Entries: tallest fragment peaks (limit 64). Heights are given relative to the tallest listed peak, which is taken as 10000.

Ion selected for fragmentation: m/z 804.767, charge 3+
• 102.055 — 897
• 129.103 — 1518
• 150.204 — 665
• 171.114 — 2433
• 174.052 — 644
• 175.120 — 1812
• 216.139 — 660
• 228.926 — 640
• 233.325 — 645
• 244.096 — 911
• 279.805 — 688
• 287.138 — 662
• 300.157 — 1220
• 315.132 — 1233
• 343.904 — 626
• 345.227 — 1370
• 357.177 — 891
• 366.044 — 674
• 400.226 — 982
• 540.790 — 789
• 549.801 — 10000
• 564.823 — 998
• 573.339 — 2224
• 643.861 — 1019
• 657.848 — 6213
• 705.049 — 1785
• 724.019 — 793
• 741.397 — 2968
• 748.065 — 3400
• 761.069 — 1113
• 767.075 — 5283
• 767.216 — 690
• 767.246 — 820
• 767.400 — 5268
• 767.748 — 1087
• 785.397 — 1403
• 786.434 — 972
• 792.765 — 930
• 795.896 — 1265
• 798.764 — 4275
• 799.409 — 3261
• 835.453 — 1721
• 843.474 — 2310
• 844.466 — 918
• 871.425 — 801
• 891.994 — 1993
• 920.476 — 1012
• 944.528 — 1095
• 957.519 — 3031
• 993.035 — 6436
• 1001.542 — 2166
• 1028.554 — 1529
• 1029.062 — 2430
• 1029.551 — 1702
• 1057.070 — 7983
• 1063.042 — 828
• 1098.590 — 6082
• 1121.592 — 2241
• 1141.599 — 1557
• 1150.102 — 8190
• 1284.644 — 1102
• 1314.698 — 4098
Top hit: IGEGAAMIRTKGEPGTGNVVEAVR
Confidence: 99%
Mods: none; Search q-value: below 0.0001; Residues the ladder does not order: R9-K11, G12-E13, G17-V19, V20-E21, A22-V23
Annotation:
  102.06 Imm-E
  171.11 b2
  175.12 y1
  244.10 internal GEG
  300.16 b3
  315.13 internal GEGA
  345.23 y3
  357.18 b4
  540.79 y11-H2O++
  549.80 y11++
  564.82 b11++
  573.34 y5
  657.85 b13++
  705.05 y21+++
  748.07 y22+++
  785.40 b16++
  798.76 precursor-H2O+++
  835.45 y16++
  843.47 y8
  891.99 y17++
  920.48 b19++
  944.53 y9
  957.52 y18++
  993.04 y19++
  1001.54 y10
  1028.55 y20++
  1029.06 y20++ iso1
  1057.07 y21++
  1098.59 y11
  1121.59 y22++
  1141.60 y23-NH3++
  1150.10 y23++
  1284.64 y13
  1314.70 b13

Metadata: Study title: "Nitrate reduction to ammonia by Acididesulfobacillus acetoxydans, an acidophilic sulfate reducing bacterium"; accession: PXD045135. Biological source: Acididesulfobacillus acetoxydans. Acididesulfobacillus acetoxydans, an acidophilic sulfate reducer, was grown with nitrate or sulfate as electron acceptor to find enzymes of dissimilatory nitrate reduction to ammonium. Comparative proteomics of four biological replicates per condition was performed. Enzymatic digestion was performed using trypsin. The instrument in this experiment was Orbitrap Exploris 480; ions were fragmented by HCD.